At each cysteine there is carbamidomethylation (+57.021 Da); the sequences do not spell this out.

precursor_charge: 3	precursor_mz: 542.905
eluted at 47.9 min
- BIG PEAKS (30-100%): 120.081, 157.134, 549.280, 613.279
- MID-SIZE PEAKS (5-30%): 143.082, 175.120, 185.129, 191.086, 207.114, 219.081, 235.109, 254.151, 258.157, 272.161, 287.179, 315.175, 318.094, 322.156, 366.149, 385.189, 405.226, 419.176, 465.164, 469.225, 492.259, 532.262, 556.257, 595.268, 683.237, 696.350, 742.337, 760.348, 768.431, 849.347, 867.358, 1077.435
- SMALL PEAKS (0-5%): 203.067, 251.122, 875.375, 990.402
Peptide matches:
  ALSMFSDDFGSFM(+15.99)R, 0.99
Intensity explained: 91%
Cleavages seen: 11 of 13
Organism: Homo sapiens
Fragment ions: 120.08: imm(F); 157.13: a2; 175.12: y1; 185.13: b2; 191.09: int(SM-CO); 203.07: int(SD); 207.11: int(FS-CO); 219.08: int(SM); 235.11: int(FS); 254.15: b3-H2O; 258.16: y2-CH4SO; 272.16: b3; 318.09: int(SDD); 322.16: y2; 366.15: int(SMF); 385.19: b4-H2O; 405.23: y3-CH4SO; 465.16: int(FSDD); 469.23: y3; 492.26: y4-CH4SO; 532.26: b5-H2O; 549.28: y5-CH4SO; 556.26: y4; 595.27: y5-H2O; 613.28: y5; 696.35: y6-CH4SO; 742.34: y6-H2O; 760.35: y6; 849.35: b8-H2O; 867.36: b8; 875.38: y7; 990.40: y8; 1077.44: y9

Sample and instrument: The biological source of the sample is Homo sapiens. The protease used was trypsin. Precursor fragmentation: HCD.